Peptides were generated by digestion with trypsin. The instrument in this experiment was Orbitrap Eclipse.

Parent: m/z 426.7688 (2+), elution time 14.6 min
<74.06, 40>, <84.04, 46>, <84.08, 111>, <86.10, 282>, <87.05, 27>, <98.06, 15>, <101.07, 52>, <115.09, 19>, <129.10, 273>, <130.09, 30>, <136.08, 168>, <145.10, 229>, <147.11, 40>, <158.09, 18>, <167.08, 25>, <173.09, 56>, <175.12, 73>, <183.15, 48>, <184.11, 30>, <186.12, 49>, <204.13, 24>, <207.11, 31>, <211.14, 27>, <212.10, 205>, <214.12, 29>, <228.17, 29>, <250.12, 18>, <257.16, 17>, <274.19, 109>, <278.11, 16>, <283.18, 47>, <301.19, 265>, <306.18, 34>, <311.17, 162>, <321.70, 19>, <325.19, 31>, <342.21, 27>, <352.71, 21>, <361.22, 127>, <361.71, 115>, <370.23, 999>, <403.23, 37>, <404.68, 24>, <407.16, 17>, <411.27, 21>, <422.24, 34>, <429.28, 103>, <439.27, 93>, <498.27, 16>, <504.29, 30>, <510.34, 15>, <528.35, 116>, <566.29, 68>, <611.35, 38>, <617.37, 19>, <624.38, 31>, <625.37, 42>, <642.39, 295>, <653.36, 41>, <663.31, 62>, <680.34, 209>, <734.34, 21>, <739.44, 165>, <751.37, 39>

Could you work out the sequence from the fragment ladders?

The precursor m/z of 426.7688 at charge 2+ translates to a neutral mass of 851.523 Da.

y-ion ladder, read starting at the C-terminus, from H2O plus a proton (19.018):
y1 147.11: +128.09 = K
y2 204.13: +57.02 = G
y3 301.19: +97.06 = P
y4 429.28: +128.09 = K
y5 528.35: +99.07 = V
y6 642.39: +114.04 = N
y7 739.44: +97.05 = P
MH+ minus the last y ion: 113.09 = L/I

From the N-terminus, the b series, with one proton (1.007) as its origin:
b2 211.14: +210.13 = tentatively L/I + P, order unknown
b3 325.19: +114.05 = N

The matching sequence is IPNVKPGK, which has a calculated mass of 851.523 Da. The ladders do not distinguish L from I.

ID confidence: 0.99
Annotated peaks: 370.23 (y7 2+); 642.39 (y6); 86.10 (immonium L/I); 129.10 (y1-H2O); 301.19 (y3); 212.10 (int(PN)); 739.44 (y7); 311.17 (int(PNV)); 528.35 (y5); 361.71 (y7-NH3 2+); 84.08 (immonium K-NH3); 429.28 (y4); 439.27 (int(PNVK)); 186.12 (y2-H2O); 183.15 (a2); 283.18 (y3-H2O); 625.37 (y6-NH3); 147.11 (y1); 325.19 (b3); 184.11 (int(PN-CO)); 130.09 (y1-NH3); 228.17 (int(VK)); 214.12 (int(NV)); 87.05 (immonium N); 211.14 (b2); 342.21 (int(NVK)); 204.13 (y2); 411.27 (y4-H2O); 321.70 (y6 2+)
Probably mixed in: TANYEVR, charge 2, m/z 426.71; its peaks: 173.09 (b2); 175.12 (y1); 274.19 (y2); 403.23 (y3); 566.29 (y4); 680.34 (y5); 751.37 (y6)